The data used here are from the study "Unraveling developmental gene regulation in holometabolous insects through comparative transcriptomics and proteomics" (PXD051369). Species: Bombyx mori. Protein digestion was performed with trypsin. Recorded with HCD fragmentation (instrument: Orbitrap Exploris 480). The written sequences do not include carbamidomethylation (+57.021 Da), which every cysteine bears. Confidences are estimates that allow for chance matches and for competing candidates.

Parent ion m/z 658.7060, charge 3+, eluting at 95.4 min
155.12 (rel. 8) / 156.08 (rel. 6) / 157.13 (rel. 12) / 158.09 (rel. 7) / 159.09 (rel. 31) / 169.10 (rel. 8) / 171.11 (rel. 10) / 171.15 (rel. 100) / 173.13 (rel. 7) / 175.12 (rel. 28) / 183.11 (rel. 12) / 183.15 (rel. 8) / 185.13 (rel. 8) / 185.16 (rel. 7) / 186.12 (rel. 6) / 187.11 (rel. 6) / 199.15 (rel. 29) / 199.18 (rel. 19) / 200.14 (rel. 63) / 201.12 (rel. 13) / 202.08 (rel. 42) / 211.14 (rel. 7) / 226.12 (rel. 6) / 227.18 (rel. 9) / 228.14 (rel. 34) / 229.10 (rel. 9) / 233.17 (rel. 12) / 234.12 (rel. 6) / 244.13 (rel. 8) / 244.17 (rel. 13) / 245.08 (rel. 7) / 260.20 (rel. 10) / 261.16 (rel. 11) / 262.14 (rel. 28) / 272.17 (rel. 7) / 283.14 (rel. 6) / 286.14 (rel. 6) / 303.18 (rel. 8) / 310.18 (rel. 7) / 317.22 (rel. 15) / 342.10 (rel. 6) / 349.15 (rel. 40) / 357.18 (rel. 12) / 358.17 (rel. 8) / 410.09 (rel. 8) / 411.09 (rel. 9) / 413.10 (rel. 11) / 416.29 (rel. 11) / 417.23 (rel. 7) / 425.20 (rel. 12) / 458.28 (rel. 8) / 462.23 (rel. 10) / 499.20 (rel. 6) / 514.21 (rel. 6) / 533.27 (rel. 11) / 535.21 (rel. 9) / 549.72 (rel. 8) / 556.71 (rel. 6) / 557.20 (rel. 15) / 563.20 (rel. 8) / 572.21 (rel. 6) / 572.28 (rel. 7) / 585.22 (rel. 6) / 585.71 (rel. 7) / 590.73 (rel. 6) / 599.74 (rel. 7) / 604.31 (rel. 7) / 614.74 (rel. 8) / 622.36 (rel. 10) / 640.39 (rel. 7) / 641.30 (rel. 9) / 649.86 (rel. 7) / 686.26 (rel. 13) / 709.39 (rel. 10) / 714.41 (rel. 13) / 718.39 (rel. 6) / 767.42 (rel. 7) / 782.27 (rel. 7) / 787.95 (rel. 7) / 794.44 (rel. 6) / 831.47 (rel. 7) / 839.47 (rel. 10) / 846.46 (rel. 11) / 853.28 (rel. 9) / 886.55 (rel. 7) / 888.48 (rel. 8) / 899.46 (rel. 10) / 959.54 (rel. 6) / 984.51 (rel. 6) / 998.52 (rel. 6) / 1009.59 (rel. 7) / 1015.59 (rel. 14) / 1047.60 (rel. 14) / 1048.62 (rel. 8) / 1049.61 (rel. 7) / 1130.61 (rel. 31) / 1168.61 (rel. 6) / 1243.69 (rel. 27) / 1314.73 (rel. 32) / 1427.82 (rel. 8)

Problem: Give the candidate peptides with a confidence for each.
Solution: VVSNFLALDENDKIVGIK
Estimated probability: 99%
Not ruled out: -

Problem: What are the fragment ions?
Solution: 171.15 = a2, 199.15 = b2, 260.20 = y2, 317.22 = y3, 349.15 = int SNF, 358.17 = int NDK, 416.29 = y4, 462.23 = int SNFL, 622.36 = y11^2, 714.41 = y13^2, 787.95 = y14^2, 886.55 = y8, 888.48 = y16^2, 959.54 = b9, 1015.59 = y9, 1130.61 = y10, 1243.69 = y11, 1314.73 = y12, 1427.82 = y13